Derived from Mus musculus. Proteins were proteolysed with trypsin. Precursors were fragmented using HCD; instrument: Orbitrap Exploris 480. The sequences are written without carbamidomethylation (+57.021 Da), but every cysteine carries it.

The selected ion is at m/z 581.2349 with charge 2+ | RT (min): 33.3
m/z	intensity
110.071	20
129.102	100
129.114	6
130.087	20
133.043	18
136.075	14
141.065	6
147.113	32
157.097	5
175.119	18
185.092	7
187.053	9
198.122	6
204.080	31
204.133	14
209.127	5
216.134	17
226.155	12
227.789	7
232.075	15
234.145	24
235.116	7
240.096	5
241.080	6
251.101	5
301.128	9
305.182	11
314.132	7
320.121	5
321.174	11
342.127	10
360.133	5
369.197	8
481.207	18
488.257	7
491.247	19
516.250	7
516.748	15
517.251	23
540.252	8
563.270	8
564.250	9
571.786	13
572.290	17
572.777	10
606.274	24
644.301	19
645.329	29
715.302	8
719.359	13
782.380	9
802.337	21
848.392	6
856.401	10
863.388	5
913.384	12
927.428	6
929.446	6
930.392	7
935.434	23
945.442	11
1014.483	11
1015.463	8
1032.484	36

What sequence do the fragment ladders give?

For the precursor at m/z 581.2349 in charge state 2+, the neutral mass is 1160.455 Da.

y series (read from the C-terminus; start 19.018, water plus a proton):
y1 147.113: +128.095 = K
y2 234.145: +87.032 = S
y3 321.174: +87.029 = S
y4 481.207: +160.033 = C(+57.02)
y6 715.302: +234.095 = a gap consistent with A + Y, or F + S, or H + P
y7 802.337: +87.035 = S
y8 930.392: +128.055 = Q
Whole peptide (MH+) minus the last y ion: 231.07 = a gap consistent with A + C(+57.02)

b fragments, read from the N-terminus, starting with one proton (1.007):
b2 232.075: +231.068 = a gap consistent with A + C(+57.02)
b3 360.133: +128.058 = Q

So far the sequence reads (231.068 Da)QS(234.095 Da)CSSK, with masses in place of the unread parts.

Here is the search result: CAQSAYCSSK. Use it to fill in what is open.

231.068 Da is C[+57.0215]A, whose residues add up to 231.068.
234.095 Da is AY, whose residues add up to 234.100.
Whole peptide: calculated 1160.459 Da, measured 1160.455.

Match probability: 0.99
Assigned peaks: 129.102 -> y1-H2O | 130.087 -> y1-NH3 | 133.043 -> a1 | 136.075 -> Y immonium | 147.113 -> y1 | 204.080 -> a2 | 216.134 -> y2-H2O | 232.075 -> b2 | 234.145 -> y2 | 321.174 -> y3 | 342.127 -> b3-H2O | 360.133 -> b3 | 481.207 -> y4 | 715.302 -> y6 | 802.337 -> y7 | 930.392 -> y8